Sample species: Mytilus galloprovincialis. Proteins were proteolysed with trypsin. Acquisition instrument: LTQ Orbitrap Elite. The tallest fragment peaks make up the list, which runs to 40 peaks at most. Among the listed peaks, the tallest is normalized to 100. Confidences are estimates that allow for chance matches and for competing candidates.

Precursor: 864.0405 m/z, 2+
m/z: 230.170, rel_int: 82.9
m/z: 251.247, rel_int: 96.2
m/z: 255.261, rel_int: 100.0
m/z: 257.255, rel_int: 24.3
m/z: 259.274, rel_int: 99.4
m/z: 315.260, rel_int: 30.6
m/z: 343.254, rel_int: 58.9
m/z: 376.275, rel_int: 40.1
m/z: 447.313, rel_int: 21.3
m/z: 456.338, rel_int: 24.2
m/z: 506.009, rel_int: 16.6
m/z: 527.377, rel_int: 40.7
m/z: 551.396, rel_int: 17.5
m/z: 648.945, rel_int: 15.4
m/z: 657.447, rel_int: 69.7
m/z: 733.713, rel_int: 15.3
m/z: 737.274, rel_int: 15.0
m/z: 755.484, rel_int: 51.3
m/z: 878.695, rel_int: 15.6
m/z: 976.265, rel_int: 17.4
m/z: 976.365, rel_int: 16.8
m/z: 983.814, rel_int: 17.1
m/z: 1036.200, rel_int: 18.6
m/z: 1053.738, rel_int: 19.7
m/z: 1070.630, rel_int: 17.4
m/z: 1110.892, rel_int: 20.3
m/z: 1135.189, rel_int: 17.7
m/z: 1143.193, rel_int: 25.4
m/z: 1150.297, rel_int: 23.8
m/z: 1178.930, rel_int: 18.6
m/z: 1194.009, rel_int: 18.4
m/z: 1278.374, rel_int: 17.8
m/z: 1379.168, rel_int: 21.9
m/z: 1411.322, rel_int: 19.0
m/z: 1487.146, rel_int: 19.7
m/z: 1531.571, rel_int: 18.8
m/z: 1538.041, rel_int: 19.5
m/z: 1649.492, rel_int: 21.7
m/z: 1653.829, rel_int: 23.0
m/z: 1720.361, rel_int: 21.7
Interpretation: [+229.1629]-IIAIDVTDPLAK[+229.1629] (firm)
Molecular formula: C74[13C]8H141N15[15N]2O22; Calculated monoisotopic mass: 1726.0646 Da; Mass error: +1.1 ppm; Matched intensity: 35%; Cleavages seen: 7 of 11; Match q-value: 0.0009; Protein's organism: Mytilus galloprovincialis; Stretches of unproven order: I4-D5, V6-D8, P9-L10
What each peak is:
m/z: 230.170, rel_int: 82.9, ann: whole tag
m/z: 251.247, rel_int: 96.2, ann: unassigned
m/z: 255.261, rel_int: 100.0, ann: unassigned
m/z: 257.255, rel_int: 24.3, ann: unassigned
m/z: 259.274, rel_int: 99.4, ann: unassigned
m/z: 315.260, rel_int: 30.6, ann: a1
m/z: 343.254, rel_int: 58.9, ann: b1
m/z: 376.275, rel_int: 40.1, ann: y1
m/z: 447.313, rel_int: 21.3, ann: y2
m/z: 456.338, rel_int: 24.2, ann: b2
m/z: 506.009, rel_int: 16.6, ann: unassigned
m/z: 527.377, rel_int: 40.7, ann: b3
m/z: 551.396, rel_int: 17.5, ann: unassigned
m/z: 648.945, rel_int: 15.4, ann: unassigned
m/z: 657.447, rel_int: 69.7, ann: y4
m/z: 733.713, rel_int: 15.3, ann: unassigned
m/z: 737.274, rel_int: 15.0, ann: unassigned
m/z: 755.484, rel_int: 51.3, ann: b5
m/z: 878.695, rel_int: 15.6, ann: unassigned
m/z: 976.265, rel_int: 17.4, ann: unassigned
m/z: 976.365, rel_int: 16.8, ann: unassigned
m/z: 983.814, rel_int: 17.1, ann: unassigned
m/z: 1036.200, rel_int: 18.6, ann: unassigned
m/z: 1053.738, rel_int: 19.7, ann: unassigned
m/z: 1070.630, rel_int: 17.4, ann: b8
m/z: 1110.892, rel_int: 20.3, ann: unassigned
m/z: 1135.189, rel_int: 17.7, ann: unassigned
m/z: 1143.193, rel_int: 25.4, ann: unassigned
m/z: 1150.297, rel_int: 23.8, ann: unassigned
m/z: 1178.930, rel_int: 18.6, ann: unassigned
m/z: 1194.009, rel_int: 18.4, ann: unassigned
m/z: 1278.374, rel_int: 17.8, ann: unassigned
m/z: 1379.168, rel_int: 21.9, ann: unassigned
m/z: 1411.322, rel_int: 19.0, ann: unassigned
m/z: 1487.146, rel_int: 19.7, ann: unassigned
m/z: 1531.571, rel_int: 18.8, ann: unassigned
m/z: 1538.041, rel_int: 19.5, ann: unassigned
m/z: 1649.492, rel_int: 21.7, ann: unassigned
m/z: 1653.829, rel_int: 23.0, ann: unassigned
m/z: 1720.361, rel_int: 21.7, ann: unassigned